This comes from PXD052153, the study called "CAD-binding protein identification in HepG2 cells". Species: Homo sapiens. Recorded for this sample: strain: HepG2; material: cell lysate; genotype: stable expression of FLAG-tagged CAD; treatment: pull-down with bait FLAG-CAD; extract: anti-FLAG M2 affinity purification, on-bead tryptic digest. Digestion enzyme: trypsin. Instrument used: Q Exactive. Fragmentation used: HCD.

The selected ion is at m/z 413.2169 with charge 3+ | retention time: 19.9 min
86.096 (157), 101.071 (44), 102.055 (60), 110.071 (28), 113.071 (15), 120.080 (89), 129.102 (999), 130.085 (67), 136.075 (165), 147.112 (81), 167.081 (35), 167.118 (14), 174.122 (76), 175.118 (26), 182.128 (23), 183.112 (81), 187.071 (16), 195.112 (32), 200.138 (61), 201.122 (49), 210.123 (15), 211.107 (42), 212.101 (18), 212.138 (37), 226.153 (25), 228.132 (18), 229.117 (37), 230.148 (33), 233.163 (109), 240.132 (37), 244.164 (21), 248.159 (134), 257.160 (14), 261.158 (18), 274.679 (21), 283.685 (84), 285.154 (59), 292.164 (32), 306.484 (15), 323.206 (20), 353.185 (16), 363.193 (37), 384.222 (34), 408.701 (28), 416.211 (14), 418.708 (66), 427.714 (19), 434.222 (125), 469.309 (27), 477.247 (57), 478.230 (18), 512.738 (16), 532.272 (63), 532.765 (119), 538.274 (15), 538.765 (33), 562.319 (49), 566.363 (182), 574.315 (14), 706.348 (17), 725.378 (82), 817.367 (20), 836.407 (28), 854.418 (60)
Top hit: [+57.0215]-VQVEYKGETK (0.75)
Precursor neutral mass: 1236.629 Da
Annotation: imm Q 101.07, imm E 102.06, a1 129.10, y1-NH3 130.09, imm Y 136.08, y1 147.11, int. GE 187.07, int. QV-CO 200.14, int. VE-CO 201.12, int. VE-H2O 211.11, int. QV 228.13, int. VE 229.12, y2-H2O 230.15, y2 248.16, a2 257.16, b2 285.15, int. YK 292.16, y6^2 363.19, b3 384.22, y4-H2O 416.21, y7-H2O^2 418.71, y7^2 427.71, y4 434.22, y8^2 477.25, int. EYKG 478.23, y9-H2O^2 532.27, y9-NH3^2 532.77, y5 562.32, y6 725.38, y7-H2O 836.41, y7 854.42